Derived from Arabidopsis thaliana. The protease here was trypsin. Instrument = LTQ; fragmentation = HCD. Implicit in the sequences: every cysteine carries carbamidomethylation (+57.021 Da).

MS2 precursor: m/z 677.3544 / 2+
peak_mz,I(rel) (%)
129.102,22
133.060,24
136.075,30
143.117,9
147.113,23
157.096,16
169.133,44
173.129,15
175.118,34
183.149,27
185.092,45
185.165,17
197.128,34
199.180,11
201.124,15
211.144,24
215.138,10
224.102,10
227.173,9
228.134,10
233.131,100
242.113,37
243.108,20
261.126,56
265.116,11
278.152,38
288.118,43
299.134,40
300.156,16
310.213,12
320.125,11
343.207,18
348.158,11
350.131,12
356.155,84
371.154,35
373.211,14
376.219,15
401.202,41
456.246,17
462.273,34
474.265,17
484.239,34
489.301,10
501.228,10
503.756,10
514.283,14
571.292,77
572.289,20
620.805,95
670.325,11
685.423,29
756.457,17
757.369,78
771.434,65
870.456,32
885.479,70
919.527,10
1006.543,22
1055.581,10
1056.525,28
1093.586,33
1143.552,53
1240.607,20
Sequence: IPSGELWGGNPAR 90%
PTMs: none
Calculated mass: 1352.6837 Da
Share of listed intensity explained: 34%
Observed mass: 1352.694 Da
Order not fixed by the main ion series: G4-E5, G8-N10, P11-A12
Labelled peaks:
y12 2+ 620.805
y7 757.369
y6 571.292
y11 1143.552
internal-PSG 242.113
internal-PSGE 371.154
b5 484.239
y1 175.118
y8 870.456
y10 1056.525
a2 183.149
b2 211.144
y12 1240.607
y3 343.207
a5 456.246
internal-GEL 300.156
internal-PSG-H2O 224.102